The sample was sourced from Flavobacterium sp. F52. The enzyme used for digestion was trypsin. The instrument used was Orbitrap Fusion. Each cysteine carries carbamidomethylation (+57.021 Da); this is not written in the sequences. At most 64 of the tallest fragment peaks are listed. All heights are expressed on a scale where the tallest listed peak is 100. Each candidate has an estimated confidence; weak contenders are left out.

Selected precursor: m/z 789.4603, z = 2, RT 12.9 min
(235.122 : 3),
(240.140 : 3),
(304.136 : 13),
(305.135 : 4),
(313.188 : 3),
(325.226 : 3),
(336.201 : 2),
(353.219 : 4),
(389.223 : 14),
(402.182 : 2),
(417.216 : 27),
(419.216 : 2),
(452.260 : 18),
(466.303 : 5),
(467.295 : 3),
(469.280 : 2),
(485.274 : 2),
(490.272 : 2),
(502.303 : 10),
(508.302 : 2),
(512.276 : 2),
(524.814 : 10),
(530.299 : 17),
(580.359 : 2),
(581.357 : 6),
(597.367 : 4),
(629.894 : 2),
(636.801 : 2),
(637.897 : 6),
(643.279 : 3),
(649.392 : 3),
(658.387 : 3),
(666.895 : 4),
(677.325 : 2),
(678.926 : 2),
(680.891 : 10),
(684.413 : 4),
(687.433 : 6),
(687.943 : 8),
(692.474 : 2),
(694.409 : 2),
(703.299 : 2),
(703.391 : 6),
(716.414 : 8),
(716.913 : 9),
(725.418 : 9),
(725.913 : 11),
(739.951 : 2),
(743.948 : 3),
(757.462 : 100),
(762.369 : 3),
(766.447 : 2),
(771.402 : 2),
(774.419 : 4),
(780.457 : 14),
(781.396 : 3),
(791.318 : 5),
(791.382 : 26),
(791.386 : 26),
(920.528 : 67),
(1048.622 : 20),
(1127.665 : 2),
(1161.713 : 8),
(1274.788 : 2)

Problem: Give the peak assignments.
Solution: y_4 452.260 | y_5 580.359 | y_7 766.447 | y_9 920.528 | y_10 1048.622 | y_10(2+) 524.814 | y_11 1161.713 | y_11(2+) 581.357 | y_12 1274.788 | y_12(2+) 637.897 | y_13(2+) 687.433 | b_3 304.136 | b_4 417.216 | b_5 530.299 | b_6 658.387 | b_13(2+) 680.891 | b_14(2+) 716.414 | y_13-NH3(2+) 678.926 | b_4-CH4SO 353.219 | b_5-CH4SO 466.303 | a_4 389.223 | a_5 502.303 | prec-CH4SO(2+) 757.462 | prec-H2O(2+) 780.457 | b_14(2+) 13C 716.913

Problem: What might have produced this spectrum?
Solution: GM(ox)VIIKPGSVKPHAK
Match probability: 99%